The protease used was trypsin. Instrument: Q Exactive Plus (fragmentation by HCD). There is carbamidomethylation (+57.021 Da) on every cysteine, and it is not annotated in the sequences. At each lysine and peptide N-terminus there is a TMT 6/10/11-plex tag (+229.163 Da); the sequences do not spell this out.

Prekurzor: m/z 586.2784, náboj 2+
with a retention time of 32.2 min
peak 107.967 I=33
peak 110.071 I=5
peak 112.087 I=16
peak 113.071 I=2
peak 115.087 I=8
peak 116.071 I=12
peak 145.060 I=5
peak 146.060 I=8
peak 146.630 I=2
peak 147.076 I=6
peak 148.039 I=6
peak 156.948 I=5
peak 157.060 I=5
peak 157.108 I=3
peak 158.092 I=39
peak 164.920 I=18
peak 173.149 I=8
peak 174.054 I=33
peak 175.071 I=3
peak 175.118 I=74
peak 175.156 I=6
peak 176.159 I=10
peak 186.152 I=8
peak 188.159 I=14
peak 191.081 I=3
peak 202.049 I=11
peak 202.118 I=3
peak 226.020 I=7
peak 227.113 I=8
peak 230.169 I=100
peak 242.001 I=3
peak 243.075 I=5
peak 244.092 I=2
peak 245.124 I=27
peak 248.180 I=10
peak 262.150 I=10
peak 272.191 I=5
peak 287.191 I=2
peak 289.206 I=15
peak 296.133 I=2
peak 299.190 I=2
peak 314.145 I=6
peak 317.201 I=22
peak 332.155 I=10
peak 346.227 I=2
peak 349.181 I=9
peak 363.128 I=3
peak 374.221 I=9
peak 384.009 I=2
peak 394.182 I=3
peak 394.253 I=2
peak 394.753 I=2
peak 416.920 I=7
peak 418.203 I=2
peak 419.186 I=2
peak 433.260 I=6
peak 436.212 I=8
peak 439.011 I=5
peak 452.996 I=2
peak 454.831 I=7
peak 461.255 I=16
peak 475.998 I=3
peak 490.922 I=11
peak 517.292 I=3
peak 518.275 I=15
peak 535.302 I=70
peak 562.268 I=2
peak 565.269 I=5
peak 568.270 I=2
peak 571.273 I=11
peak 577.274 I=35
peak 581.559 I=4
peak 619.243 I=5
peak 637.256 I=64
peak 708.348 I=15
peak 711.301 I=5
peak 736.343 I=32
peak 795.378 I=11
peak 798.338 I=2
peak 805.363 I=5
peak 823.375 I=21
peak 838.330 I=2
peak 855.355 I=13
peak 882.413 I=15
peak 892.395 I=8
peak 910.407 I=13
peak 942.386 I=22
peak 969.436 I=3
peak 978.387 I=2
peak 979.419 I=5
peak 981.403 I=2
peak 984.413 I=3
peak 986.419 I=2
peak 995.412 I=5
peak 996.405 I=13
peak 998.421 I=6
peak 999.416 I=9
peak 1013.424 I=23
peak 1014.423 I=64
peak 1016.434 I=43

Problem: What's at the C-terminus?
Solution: Arginine, symbol R.

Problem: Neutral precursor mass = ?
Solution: The m/z less the proton mass (1.00728), all multiplied by 2, is 1170.542 Da.

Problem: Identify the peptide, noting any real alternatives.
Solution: SGSGW(diox)SSSR
Reliability: strong
Not ruled out: none found

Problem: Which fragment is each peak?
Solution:
175.118	y1
262.150	y2
349.181	y3
436.212	y4
711.301	y6
798.338	y7
855.355	y8
317.201	b1
374.221	b2
461.255	b3
518.275	b4
736.343	b5
823.375	b6
910.407	b7
157.108	y1-H2O
158.092	y1-NH3
245.124	y2-NH3
332.155	y3-NH3
418.203	y4-H2O
419.186	y4-NH3
637.256	y5-NH3
838.330	y8-NH3
805.363	b6-H2O
892.395	b7-H2O
979.419	b8-H2O
289.206	a1
346.227	a2
433.260	a3
708.348	a5
795.378	a6
882.413	a7
577.274	precursor-H2O(2+)
363.128	int(SGW(diox))
112.087	R-NH3 immonium
230.169	intact tag

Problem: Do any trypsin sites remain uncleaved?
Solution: No, none.

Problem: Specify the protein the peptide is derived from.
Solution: Hornerin (HRNR, Q86YZ3, Homo sapiens), residues 1029 to 1037.

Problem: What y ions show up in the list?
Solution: y1, y2, y3, y4, y6, y7 and y8.